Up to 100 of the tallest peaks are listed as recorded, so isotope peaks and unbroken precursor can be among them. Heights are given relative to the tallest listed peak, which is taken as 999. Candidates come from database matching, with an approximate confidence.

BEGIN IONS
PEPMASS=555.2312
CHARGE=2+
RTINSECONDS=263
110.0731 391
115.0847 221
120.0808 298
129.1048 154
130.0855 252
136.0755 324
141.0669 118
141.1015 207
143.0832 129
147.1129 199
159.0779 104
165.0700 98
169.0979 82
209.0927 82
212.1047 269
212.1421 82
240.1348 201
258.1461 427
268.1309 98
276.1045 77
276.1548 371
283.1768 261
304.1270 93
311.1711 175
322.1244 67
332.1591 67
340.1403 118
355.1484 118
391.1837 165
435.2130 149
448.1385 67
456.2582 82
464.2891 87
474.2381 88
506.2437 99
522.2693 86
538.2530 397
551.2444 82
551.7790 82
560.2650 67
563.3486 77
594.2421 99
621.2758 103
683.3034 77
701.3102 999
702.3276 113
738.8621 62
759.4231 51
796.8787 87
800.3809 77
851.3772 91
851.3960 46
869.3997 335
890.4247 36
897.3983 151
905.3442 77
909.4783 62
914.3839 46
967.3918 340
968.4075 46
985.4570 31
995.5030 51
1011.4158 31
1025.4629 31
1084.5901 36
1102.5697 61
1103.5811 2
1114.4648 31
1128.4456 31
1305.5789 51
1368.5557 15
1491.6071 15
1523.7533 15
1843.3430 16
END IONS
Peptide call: AAS[+79.9663]VYFDEK
ID confidence: almost certain, 99%
Alternative assignments: none in contention
Mods: phosphorylation on S3
Chemical formula: C47H69N10O19P
Precursor mass error: +0.0 ppm
Matched intensity: 54%
Peak assignments:
mz,ion
115.08,a2
120.08,F immonium
130.09,y1-NH3
136.08,Y immonium
143.08,b2
147.11,y1
212.10,b3-H3PO4
258.15,y2-H2O
276.15,y2
311.17,b4-H3PO4
391.18,y3
435.21,y7-H3PO4++
474.24,b5-H3PO4
506.24,p-H3PO4++
538.25,y4
683.30,y5-H2O
701.31,y5
800.38,y6
869.40,y7-H3PO4
967.39,y7

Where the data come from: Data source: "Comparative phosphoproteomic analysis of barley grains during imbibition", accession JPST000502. Proteins were cut into peptides with trypsin. Spectra were acquired on TripleTOF 5600.